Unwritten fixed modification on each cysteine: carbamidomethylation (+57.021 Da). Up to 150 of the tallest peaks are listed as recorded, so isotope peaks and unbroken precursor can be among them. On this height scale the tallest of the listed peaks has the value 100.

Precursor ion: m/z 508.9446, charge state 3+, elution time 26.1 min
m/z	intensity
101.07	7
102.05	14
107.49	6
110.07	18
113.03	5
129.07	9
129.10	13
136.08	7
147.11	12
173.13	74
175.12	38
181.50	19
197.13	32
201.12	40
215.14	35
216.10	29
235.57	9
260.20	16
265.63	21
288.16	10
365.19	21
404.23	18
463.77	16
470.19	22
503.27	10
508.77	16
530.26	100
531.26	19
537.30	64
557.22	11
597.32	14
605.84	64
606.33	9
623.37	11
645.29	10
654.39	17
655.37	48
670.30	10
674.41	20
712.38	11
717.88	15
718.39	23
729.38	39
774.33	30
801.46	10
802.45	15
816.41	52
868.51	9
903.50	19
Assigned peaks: immonium H 110.07, y(1) 175.12, b(2) 216.10, y(9)^3+ 404.23, y(7)^2+ 463.77, precursor-NH3^3+ 503.27, y(8)^2+ 537.30, y(9)-NH3^2+ 597.32, y(9)^2+ 605.84, y(5)-NH3 606.33, y(5) 623.37, y(10)^2+ 655.37
Peptide call: TNVHFFRPHTLR (confidence 0.99)
Modified residues: none
Formula: C70H105N23O16
Mass error: +0.7 ppm
Intensity explained: 30%
Bond coverage: 6 of 11
Protein's organism: Toxoplasma gondii

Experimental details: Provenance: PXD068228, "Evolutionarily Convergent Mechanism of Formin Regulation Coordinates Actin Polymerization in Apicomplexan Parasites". Sample species: Toxoplasma gondii ME49. Experimental condition: strain: ME49; extract: in-gel tryptic digest. Protease used: trypsin. Data acquired on Orbitrap Eclipse.